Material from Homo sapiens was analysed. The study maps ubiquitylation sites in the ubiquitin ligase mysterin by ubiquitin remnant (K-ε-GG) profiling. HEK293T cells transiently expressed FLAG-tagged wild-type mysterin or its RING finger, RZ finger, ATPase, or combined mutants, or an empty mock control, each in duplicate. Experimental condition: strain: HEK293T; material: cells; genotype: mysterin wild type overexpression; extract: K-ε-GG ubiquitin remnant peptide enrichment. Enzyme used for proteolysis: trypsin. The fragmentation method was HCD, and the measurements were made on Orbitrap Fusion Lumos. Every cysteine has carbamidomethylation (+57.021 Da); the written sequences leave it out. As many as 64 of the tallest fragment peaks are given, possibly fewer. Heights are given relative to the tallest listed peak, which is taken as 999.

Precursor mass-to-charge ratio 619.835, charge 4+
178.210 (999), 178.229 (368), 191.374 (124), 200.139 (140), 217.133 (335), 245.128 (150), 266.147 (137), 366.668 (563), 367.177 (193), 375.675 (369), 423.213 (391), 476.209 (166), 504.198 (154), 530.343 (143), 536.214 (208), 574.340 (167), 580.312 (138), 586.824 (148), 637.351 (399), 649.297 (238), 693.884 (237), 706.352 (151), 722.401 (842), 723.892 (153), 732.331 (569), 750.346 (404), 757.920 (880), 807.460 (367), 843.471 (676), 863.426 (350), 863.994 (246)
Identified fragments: b7-18^2 at 366.67, b7^2 at 375.68, b8-18^2 at 423.21, y3 at 530.34, b5 at 536.21, y9^2 at 586.82, y10^2 at 637.35, b6 at 649.30, y11^2 at 693.88, y12^2 at 722.40, b7-18 at 732.33, b7 at 750.35, y13^2 at 757.92, y14^2 at 807.46, y6 at 843.47, b8 at 863.43, y15^2 at 863.99
Peptide: HDDPALTLVAGLTSNKPTDK[+114.0429]LR - 99%
Elemental formula: C106H178N32O36; Intensity explained: 68%; Bond coverage: 11 of 21; Organism: Homo sapiens; Neutral mass: 2475.311 Da; Order not fixed by the main ion series: H1-A5, S14-K16, P17-D19, K20-R22